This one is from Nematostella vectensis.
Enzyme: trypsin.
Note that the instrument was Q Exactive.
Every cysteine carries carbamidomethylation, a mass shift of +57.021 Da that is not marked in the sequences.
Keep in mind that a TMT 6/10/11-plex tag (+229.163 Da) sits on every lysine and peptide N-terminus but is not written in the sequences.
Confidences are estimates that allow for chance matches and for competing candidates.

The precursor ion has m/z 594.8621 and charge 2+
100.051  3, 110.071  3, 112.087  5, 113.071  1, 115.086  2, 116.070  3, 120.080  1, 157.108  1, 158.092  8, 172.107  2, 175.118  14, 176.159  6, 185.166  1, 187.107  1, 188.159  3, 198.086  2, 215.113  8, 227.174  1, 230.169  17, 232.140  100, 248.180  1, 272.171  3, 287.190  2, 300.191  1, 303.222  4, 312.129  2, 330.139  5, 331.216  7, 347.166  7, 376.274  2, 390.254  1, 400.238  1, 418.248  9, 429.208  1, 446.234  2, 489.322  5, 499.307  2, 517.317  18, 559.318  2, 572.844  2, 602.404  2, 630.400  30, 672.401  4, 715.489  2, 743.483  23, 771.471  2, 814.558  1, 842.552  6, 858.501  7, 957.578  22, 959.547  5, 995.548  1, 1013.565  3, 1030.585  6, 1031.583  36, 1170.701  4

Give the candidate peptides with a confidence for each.
- TSVLLVDGR (secure)

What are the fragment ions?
{"112.09": "Imm-R-NH3", "157.11": "y1-H2O", "158.09": "y1-NH3", "175.12": "y1", "187.11": "internal SV", "215.11": "y2-NH3", "227.17": "internal LL", "230.17": "cleaved tag", "232.14": "y2", "300.19": "internal SVL", "303.22": "a1", "330.14": "y3-NH3", "331.22": "b1", "347.17": "y3", "390.25": "a2", "400.24": "b2-H2O", "418.25": "b2", "429.21": "y4-NH3", "446.23": "y4", "489.32": "a3", "499.31": "b3-H2O", "517.32": "b3", "559.32": "y5", "602.40": "a4", "630.40": "b4", "672.40": "y6", "715.49": "a5", "743.48": "b5", "771.47": "y7", "814.56": "a6", "842.55": "b6", "858.50": "y8", "957.58": "b7"}